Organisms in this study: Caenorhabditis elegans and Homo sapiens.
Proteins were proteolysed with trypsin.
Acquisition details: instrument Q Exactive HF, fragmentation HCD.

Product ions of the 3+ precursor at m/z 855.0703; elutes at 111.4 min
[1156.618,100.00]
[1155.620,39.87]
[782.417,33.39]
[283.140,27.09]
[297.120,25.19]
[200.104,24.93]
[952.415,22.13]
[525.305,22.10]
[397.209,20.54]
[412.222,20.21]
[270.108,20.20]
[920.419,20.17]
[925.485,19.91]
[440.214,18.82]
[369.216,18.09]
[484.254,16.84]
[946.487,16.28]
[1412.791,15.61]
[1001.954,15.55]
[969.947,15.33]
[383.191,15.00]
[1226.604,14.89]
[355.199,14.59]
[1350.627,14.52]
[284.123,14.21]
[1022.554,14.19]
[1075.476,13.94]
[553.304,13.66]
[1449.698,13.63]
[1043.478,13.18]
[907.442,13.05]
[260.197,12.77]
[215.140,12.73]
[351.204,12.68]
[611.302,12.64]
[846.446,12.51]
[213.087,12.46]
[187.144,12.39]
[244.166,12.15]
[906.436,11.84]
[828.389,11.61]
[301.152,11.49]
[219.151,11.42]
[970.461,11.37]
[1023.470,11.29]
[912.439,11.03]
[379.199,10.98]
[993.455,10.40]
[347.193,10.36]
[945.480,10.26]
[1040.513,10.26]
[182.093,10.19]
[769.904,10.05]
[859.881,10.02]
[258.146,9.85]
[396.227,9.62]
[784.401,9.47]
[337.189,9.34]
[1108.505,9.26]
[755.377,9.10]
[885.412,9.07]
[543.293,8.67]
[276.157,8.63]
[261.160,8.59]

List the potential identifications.
QATLFVANSM(ox)EEWDAVRDHAEK (confidence 0.99)

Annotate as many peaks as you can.
y2	276.157
y3	347.193
y4	484.254
y6	755.377
y8	925.485
y9	1040.513
y10	1226.604
y14 2+	859.881
y16 2+	952.415
y17 2+	1001.954
y18 2+	1075.476
b2	200.104
b3	301.152
y2-H2O	258.146
y9-NH3	1023.470
y16-CH4SO 2+	920.419
y17-CH4SO 2+	969.947
y17-NH3 2+	993.455
b2-H2O	182.093
b3-H2O	283.140
b3-NH3	284.123
b4-H2O	396.227
b4-NH3	397.209
b5-H2O	543.293

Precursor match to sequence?
Referenced to the computed m/z of 855.0676, the error is +3.2 ppm.

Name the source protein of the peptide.
C-type lectin domain-containing protein 91 (clec-91, Q94417, Caenorhabditis elegans), residues 110 to 131.

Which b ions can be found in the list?
b2 and b3.